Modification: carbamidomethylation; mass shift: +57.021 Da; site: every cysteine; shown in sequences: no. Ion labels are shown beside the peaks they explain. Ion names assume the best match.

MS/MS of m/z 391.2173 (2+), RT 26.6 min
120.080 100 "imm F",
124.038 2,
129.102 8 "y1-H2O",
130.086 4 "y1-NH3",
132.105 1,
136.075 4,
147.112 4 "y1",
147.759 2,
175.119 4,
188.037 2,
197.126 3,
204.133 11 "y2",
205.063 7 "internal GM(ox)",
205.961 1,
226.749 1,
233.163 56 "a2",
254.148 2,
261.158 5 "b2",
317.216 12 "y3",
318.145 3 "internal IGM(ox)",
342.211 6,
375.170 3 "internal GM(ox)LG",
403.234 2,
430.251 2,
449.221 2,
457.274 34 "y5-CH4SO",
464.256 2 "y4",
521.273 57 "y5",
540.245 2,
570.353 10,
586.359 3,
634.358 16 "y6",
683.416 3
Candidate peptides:
1. FIGM(ox)LGK | 99%
Modified residues: oxidation on M4 | Elemental formula: C36H60N8O9S | Monoisotopic mass: 780.4204 Da | Precursor error: -0.4 ppm | Share of listed intensity explained: 86% | Bonds covered: 6 of 6 | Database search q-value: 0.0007 | From protein: Glycolipid transfer protein domain-containing protein (tag-296, A0A3P6NP42) | Residues: 59-65 | Observed mass: 780.420 Da | Order not fixed by the main ion series: none

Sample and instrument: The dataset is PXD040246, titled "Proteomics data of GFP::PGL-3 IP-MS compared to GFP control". Organism(s): Caenorhabditis elegans. The sample: material: embryos; treatment: heat stress (26 °C); extract: GFP-Trap immunoprecipitation. Enzymatic digestion was performed using trypsin. Data were collected with HCD fragmentation on Orbitrap Exploris 480.